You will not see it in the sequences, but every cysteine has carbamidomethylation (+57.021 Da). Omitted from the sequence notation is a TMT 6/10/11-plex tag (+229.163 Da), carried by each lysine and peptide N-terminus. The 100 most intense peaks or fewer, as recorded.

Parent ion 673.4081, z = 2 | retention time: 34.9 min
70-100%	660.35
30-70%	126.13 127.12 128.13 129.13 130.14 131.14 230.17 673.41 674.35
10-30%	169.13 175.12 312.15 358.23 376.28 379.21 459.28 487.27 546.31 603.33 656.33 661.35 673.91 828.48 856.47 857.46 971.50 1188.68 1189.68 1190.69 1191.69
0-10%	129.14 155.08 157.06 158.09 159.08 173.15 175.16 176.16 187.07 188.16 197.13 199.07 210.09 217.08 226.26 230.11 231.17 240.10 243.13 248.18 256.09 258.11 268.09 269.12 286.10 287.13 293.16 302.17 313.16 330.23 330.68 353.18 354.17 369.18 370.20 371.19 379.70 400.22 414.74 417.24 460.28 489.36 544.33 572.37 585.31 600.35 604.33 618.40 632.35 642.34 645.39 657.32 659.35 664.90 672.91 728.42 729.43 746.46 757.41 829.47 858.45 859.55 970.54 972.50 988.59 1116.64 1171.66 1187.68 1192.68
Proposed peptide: QEIQELK (99%)
Precursor error: -0.2 ppm; Cleavages seen: 6 of 6; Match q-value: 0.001; Organism: Homo sapiens
Explained peaks: 127.12 -> tag reporter; 126.13 -> tag reporter; 673.41 -> precursor^2+; 130.14 -> tag reporter; 129.13 -> tag reporter; 128.13 -> tag reporter; 131.14 -> tag reporter; 230.17 -> whole tag; 673.91 -> precursor^2+ iso1; 358.23 -> b1; 487.27 -> b2; 857.46 -> b5; 376.28 -> y1; 459.28 -> a2; 489.36 -> y2; 330.23 -> a1; 600.35 -> b3; 746.46 -> y4; 728.42 -> b4; 988.59 -> y6; 970.54 -> b6; 618.40 -> y3; 859.55 -> y5; 729.43 -> b4 iso1; 371.19 -> int. EIQ; 664.90 -> precursor-17^2+; 129.14 -> tag reporter; 460.28 -> a2 iso1; 353.18 -> int. EIQ-18; 231.17 -> whole tag iso1

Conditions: In terms of species, the sample is from Homo sapiens. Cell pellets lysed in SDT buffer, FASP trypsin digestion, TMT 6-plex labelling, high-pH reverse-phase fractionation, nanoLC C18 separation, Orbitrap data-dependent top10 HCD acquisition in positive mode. The sample: strain: SaOS-2; material: osteosarcoma cells; tmt mix: MST4 overexpression and empty vector control, three replicates each. The proteins underwent trypsin digestion. Mass spectrometer: Orbitrap Fusion. Fragmentation method: HCD.